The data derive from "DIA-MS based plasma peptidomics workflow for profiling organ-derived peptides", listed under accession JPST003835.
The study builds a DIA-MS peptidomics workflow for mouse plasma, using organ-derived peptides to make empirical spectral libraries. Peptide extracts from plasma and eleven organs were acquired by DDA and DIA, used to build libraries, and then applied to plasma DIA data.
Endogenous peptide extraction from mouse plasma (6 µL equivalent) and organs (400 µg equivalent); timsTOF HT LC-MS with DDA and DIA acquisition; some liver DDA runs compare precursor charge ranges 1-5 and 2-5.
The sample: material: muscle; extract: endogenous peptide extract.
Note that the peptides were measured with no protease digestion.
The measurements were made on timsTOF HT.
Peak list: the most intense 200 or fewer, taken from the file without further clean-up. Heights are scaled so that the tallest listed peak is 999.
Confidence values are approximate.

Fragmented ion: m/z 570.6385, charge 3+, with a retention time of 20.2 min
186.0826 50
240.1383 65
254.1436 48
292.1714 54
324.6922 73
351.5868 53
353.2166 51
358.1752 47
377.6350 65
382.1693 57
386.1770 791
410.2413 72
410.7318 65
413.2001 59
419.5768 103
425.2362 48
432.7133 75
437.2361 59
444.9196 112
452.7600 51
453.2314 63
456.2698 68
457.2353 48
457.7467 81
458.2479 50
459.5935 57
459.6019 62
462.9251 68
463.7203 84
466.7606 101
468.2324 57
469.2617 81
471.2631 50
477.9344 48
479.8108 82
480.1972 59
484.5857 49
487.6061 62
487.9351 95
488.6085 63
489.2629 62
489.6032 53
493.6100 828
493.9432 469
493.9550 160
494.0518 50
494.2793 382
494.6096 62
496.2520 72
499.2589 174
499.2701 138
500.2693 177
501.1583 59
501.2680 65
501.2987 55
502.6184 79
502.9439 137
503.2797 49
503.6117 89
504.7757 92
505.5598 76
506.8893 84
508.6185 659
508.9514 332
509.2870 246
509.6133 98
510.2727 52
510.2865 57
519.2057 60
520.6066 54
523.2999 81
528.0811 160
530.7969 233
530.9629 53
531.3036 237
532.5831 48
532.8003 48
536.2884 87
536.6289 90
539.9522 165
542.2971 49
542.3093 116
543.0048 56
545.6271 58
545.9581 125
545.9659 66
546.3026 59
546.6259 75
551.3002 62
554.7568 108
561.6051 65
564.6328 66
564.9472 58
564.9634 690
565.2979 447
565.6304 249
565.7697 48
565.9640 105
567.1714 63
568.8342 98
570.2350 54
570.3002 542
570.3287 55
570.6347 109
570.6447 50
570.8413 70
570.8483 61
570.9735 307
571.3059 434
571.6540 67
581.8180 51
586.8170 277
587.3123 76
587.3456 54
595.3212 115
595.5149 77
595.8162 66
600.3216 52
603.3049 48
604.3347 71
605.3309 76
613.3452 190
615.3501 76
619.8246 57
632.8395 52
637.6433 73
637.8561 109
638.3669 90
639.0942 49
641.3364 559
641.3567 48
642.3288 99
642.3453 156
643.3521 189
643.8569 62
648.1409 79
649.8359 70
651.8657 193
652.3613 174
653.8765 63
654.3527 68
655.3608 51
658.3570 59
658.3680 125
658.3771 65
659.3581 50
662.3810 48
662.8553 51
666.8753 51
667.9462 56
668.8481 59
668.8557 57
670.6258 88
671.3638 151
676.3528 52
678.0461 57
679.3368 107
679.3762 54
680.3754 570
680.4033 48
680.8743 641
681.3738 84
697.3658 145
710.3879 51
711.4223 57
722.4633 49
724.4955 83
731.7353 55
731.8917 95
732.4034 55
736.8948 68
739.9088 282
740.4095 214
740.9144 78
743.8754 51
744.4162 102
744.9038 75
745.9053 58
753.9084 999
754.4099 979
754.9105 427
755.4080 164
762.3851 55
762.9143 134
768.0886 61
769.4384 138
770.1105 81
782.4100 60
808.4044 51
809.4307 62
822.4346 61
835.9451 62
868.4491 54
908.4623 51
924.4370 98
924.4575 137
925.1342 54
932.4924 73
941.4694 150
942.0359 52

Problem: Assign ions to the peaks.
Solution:
b3+	386.1770
b8-H2O++	457.7467
b8-H2O++ 13C	458.2479
b4+	499.2589
b9++	530.7969
b9++ 13C	531.3036
precursor-H2O+++	564.6328
precursor-NH3+++	564.9634
precursor-NH3+++ 13C	565.2979
precursor-NH3+++ 13C2	565.6304
precursor-NH3+++ 13C3	565.9640
precursor+++	570.6347
b10-NH3++	586.8170
b10++	595.3212
a6+	613.3452
b6+	641.3364
b6+ 13C	642.3453
b11-NH3++	643.3521
b11-NH3++ 13C	643.8569
b11++	651.8657
b11++ 13C	652.3613
y12-NH3++	654.3527
y12++	662.8553
b12-H2O++	671.3638
b12++	680.3754
b12++ 13C	680.8743
b12++ 13C2	681.3738
b13-H2O++	744.9038
b13++	753.9084
b13++ 13C	754.4099
b13++ 13C2	754.9105
b13++ 13C3	755.4080
b7+	769.4384
b14-NH3++	809.4307
y8-NH3+	924.4370
b8+	932.4924
y8+	941.4694

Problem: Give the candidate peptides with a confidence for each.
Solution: RNDIAAKYKELGFQG
Match confidence: 99%

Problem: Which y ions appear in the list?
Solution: y8 and y12.

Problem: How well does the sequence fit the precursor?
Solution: The error is +2.3 ppm relative to the theoretical m/z of 570.6372.

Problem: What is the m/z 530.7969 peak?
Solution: It is b9++ at m/z 530.7969: the first 9 residues (RNDIAAKYK), charge 2+.